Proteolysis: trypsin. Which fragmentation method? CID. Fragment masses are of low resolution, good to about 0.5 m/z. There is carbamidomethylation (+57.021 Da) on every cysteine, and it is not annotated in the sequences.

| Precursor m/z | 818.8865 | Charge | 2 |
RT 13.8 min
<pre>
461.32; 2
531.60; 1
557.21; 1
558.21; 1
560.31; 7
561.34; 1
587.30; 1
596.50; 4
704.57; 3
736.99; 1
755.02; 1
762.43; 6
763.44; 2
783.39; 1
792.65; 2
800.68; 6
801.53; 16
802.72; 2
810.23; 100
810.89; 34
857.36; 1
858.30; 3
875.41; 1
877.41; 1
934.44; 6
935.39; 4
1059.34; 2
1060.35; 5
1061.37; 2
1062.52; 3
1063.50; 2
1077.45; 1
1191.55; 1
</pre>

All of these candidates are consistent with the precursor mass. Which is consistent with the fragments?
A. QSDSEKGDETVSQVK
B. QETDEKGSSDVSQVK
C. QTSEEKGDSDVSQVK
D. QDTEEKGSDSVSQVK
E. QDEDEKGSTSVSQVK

Select C (QTSEEKGDSDVSQVK).

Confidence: very strong
Identified fragments:
y4	461.32
y5	560.31
y5 isotope	561.34
y11^2	596.50
y13^2	704.57
y7	762.43
y7 isotope	763.44
precursor-H2O^2	810.23
b8-NH3	858.30
b8	875.41
b10-NH3	1060.35
b10-NH3 isotope	1061.37
y10	1062.52
y10 isotope	1063.50
b10	1077.45